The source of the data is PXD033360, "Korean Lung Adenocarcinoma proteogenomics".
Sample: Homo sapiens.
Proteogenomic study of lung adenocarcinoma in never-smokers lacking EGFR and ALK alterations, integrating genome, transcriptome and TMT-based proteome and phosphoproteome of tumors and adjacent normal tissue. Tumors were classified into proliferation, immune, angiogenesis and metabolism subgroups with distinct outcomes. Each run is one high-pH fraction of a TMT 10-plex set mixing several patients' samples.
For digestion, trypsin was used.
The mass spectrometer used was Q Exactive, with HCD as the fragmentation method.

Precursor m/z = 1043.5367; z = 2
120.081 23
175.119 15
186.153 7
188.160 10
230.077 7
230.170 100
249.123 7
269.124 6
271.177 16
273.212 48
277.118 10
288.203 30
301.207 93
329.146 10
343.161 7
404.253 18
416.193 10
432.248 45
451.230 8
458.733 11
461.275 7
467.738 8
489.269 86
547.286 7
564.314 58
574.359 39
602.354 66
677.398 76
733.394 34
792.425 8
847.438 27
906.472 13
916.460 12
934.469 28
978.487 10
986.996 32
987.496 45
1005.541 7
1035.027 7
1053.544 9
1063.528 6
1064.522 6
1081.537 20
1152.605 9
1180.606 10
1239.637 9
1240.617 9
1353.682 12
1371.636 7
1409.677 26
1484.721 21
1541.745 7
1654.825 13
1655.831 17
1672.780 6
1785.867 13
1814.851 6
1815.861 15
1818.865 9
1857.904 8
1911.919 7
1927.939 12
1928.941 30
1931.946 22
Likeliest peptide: [TMT6plex]-AMGIMNSFVNDIFERI (confidence 99%)
Mods: a TMT 6/10/11-plex tag on the N-terminus | Formula: C90[13C]4H149N22[15N]O26S2 | Monoisotopic mass: 2085.0590 Da | Backbone bonds with an ion: 13 of 15 | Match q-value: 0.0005 | Peptide ends: one end was not made by the enzyme | Stretches of unproven order: F13-E14, R15-I16
What each peak is: 120.081 F immonium, 230.077 internal-ND, 230.170 whole tag, 249.123 internal-FE-CO, 271.177 y2-NH3, 273.212 a1, 277.118 internal-FE, 288.203 y2, 301.207 b1, 329.146 internal-VND, 343.161 internal-NDI, 404.253 a2, 416.193 internal-GIMN, 432.248 b2, 461.275 a3, 489.269 b3, 547.286 y4-NH3, 564.314 y4, 574.359 a4, 602.354 b4, 677.398 y5, 733.394 b5, 792.425 y6, 847.438 b6, 906.472 y7, 916.460 b7-H2O, 934.469 b7, 1005.541 y8, 1035.027 precursor-NH3(2+), 1053.544 a8, 1063.528 b8-H2O, 1064.522 b8-H2O iso1, 1081.537 b8, 1152.605 y9, 1180.606 b9, 1239.637 y10, 1353.682 y11, 1409.677 b11, 1484.721 y12, 1654.825 y14, 1655.831 y14 iso1, 1785.867 y15